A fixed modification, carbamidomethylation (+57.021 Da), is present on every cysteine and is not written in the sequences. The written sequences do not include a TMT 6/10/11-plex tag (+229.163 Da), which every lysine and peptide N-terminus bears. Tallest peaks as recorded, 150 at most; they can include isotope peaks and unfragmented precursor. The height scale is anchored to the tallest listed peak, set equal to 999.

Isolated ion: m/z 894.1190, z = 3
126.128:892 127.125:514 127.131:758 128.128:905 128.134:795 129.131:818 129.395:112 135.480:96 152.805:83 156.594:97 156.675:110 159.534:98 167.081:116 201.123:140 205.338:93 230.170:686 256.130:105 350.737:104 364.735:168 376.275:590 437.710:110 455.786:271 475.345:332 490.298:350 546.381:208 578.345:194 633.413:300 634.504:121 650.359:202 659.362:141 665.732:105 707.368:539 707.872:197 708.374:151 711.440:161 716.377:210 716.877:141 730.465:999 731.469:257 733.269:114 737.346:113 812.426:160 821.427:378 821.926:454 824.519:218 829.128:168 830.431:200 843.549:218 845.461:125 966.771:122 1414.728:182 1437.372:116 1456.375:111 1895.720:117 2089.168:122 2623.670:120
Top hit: TLQRLS[Phospho]S[Phospho]GFDDIDLPSAVK
Match confidence: 0.90
Modified residues: phosphorylation on S6 and phosphorylation on S7
Elemental formula: C106[13C]8H190N26[15N]2O41P2
Monoisotopic mass: 2679.3328 Da
Precursor error: +0.9 ppm
Explained intensity: 62%
Backbone bonds with an ion: 7 of 18
Precursor neutral mass: 2679.335 Da
Explained peaks: 730.465 [y5], 128.128 [tag reporter], 126.128 [tag reporter], 129.131 [tag reporter], 128.134 [tag reporter], 127.131 [tag reporter], 230.170 [cleaved tag], 376.275 [y1], 127.125 [tag reporter], 475.345 [y2], 633.413 [y4], 455.786 [b6-H3PO4^2+], 731.469 [y5 isotope], 843.549 [y6], 824.519 [b5-NH3], 716.377 [y11-NH3^2+], 546.381 [y3], 364.735 [b4^2+], 711.440 [b4-NH3], 716.877 [y11-NH3^2+ isotope], 256.130 [int(PSA)]

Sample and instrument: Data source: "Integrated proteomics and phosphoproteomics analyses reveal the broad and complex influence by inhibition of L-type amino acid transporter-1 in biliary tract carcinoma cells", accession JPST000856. The biological material was derived from Homo sapiens. Cells treated with JPH203 for 1 day; proteins digested, TMT-labelled, phosphopeptides enriched by immobilized metal affinity chromatography (IMAC) or whole proteome analysed; fractionated; LC-MS/MS on Q Exactive with MS2-based TMT quantitation. Conditions of this sample: strain: HuCCT1; material: biliary tract cancer cells; extract: IMAC phosphopeptide enrichment. The digestion used trypsin. Acquisition was done on Q Exactive.